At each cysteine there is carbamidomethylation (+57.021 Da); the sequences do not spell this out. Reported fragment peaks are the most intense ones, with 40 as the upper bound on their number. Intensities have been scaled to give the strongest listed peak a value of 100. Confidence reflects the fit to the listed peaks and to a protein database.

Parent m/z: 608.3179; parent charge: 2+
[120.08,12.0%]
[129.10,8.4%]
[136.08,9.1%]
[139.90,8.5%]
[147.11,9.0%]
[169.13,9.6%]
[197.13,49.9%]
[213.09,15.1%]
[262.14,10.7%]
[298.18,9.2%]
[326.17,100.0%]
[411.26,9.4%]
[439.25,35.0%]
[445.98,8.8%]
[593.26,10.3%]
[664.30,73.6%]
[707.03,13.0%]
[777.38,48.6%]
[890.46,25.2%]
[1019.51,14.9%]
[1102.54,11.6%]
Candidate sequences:
- [Delta:H(2)C(2)]-IGELIAEAMDK: probable, 85%
Modifications: an acetaldehyde adduct on the N-terminus
Calculated monoisotopic mass: 1214.6217 Da
Error: -0.4 ppm
Intensity explained: 84%
Cleavages seen: 7 of 10
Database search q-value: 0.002
From protein: Chaperonin GroEL (groEL, B9L698)
Precursor neutral mass: 1214.621 Da
Explained peaks: 147.11 = y1 | 262.14 = y2 | 593.26 = y5 | 664.30 = y6 | 777.38 = y7 | 890.46 = y8 | 1019.51 = y9 | 197.13 = b2 | 326.17 = b3 | 439.25 = b4 | 129.10 = y1-H2O | 169.13 = a2 | 298.18 = a3 | 411.26 = a4

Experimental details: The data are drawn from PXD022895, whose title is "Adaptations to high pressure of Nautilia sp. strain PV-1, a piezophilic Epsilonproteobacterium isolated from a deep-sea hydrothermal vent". The sample comes from Nautilia sp. PV-1. The sample: strain: PV-1; material: cells; genome: NZ_CP026530. Proteins were digested with trypsin. The mass spectrometer was Q Exactive HF.